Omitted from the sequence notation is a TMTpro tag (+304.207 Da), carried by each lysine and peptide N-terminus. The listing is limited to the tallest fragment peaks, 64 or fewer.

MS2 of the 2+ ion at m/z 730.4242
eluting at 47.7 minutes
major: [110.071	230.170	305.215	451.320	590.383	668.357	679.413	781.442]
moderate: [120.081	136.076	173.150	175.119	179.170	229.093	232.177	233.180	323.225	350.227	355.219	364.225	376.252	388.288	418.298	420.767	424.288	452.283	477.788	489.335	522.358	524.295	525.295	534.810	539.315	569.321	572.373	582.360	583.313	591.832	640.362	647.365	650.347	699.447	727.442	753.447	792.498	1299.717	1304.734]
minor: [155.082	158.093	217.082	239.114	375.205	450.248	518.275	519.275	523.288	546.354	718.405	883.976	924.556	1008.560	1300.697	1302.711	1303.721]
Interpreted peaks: 451.320 (y1 +K), 582.360 (y2 +M), 679.413 (y3 +P), 792.498 (y4 +I), 452.283 (b1 +F), 539.315 (b2 +S), 668.357 (b3 +E), 781.442 (b4 +I), 650.347 (b3-H2O), 424.288 (a1), 640.362 (a3), 753.447 (a4), 120.081 (immonium F), 305.215 (tag ion)
Interpretation: FSEIPMK
Confidence: almost certain
Modifications: only the fixed ones
Calculated monoisotopic mass: 1458.8402 Da
Precursor error: -4.3 ppm
Bonds covered: 6 of 6
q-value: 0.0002
Protein: SWI/SNF-related matrix-associated actin-dependent regulator of chromatin subfamily D member 2 (SMARCD2, Q92925)
Organism: Homo sapiens
Neutral mass: 1458.834 Da
Order not shown by the fragments: none

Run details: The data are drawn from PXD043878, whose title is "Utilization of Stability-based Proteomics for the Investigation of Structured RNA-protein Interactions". Source organism: Homo sapiens. Recorded for this sample: strain: LNCaP; material: nuclear lysate. The digesting enzyme was trypsin. The peptide ions were fragmented by HCD; the mass spectrometer was Orbitrap Exploris 480.